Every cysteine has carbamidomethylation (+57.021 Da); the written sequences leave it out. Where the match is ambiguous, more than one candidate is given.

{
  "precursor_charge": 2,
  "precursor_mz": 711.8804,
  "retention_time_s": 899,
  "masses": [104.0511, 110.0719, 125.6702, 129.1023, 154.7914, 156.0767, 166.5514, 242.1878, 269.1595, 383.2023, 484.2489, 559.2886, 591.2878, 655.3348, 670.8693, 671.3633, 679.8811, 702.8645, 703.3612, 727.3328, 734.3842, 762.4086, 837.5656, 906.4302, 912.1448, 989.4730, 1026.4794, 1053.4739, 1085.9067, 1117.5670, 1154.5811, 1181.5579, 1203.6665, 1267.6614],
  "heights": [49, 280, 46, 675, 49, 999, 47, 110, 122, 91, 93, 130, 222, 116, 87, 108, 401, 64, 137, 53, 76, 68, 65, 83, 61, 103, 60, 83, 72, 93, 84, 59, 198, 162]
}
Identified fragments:
| m/z | ion |
|---|---|
| 156.08 | y1 +H |
| 269.16 | y2 +L |
| 383.20 | y3 +N |
| 484.25 | y4 +T |
| 734.38 | y6 +HL |
| 906.43 | y8 +GD |
| 1053.47 | y9 +M(ox) |
| 1181.56 | y10 +K |
| 591.29 | y10^2 |
| 655.33 | y11^2 +K |
| 242.19 | b2 +IK |
| 1154.58 | b10 |
| 1267.66 | b11 +L |
| 989.47 | y9-64 |
| 1117.57 | y10-64 |
| 559.29 | y10-64^2 |
| 671.36 | b6-18 |
| 679.88 | precursor-64^2 |
| 702.86 | precursor-18^2 |
| 703.36 | precursor-17^2 |
| 104.05 | immonium M |
| 110.07 | immonium H |
Leading candidate: IKKM(ox)GDHLTNLH (confidence 99%)
Calculated mass: 1421.7449 Da
Backbone bonds with an ion: 9 of 11
Taxon: Homo sapiens
Order not fixed by the main ion series: G5-D6, H7-L8

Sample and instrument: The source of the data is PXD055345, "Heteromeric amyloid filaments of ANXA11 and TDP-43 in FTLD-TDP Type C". Organism: Homo sapiens. Protein cleavage by chymotrypsin. Mass spectrometer Q Exactive Plus, fragmentation HCD.